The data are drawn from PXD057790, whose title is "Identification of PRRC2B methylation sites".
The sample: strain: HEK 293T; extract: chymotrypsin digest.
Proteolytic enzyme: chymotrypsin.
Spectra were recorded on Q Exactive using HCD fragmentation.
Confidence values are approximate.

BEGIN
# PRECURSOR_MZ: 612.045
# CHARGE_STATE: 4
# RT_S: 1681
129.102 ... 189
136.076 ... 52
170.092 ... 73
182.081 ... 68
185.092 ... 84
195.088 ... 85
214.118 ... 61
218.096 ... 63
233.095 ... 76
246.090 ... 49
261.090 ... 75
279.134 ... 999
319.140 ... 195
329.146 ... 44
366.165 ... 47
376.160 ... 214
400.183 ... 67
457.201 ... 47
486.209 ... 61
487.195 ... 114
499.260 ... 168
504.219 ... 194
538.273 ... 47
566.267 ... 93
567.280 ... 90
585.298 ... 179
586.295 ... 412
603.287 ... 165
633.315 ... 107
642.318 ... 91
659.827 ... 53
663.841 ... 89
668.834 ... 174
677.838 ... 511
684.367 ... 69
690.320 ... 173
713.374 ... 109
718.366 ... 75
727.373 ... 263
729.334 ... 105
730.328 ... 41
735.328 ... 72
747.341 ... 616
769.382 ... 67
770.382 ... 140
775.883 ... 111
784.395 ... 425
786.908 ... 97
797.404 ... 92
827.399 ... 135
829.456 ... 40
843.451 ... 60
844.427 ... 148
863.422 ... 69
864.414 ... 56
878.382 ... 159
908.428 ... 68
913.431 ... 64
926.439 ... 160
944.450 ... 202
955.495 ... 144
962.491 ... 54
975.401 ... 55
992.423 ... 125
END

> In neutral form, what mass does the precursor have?
Neutral mass = 4 × (m/z − 1.00728) = 2444.151 Da.

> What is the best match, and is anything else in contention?
RPSSASPSGKPSGSAVNMGSVQGHY
ID confidence: 99%
Next best: none found

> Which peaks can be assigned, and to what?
{"747.341": "y7", "677.838": "b15^2", "784.395": "b17^2", "586.295": "b6", "727.373": "b16^2", "376.160": "y3", "319.140": "y2", "504.219": "y4", "668.834": "b15-18^2", "690.320": "y6", "499.260": "b5", "603.287": "y5", "878.382": "y8", "955.495": "b10", "770.382": "b8", "827.399": "b9", "992.423": "y9", "487.195": "y4-17", "775.883": "b17-17^2", "633.315": "b14-18^2", "729.334": "y7-18", "642.318": "b14^2", "195.088": "int(GH)", "185.092": "int(PS)", "718.366": "b16-18^2", "182.081": "y1", "400.183": "int(PSGSA)", "913.431": "b20-17^2", "218.096": "int(NM-28)", "214.118": "int(VN)", "486.209": "y4-18", "975.401": "y9-17", "136.076": "Imm-Y", "246.090": "int(NM)", "329.146": "int(SPSG)"}
Likely co-fragmented peptide: EMVKPQSGSPY/2 at m/z 611.79, with b2 261.090, y2 279.134, y3 366.165, y7 735.328, y8 863.422, b9 944.450, y9 962.491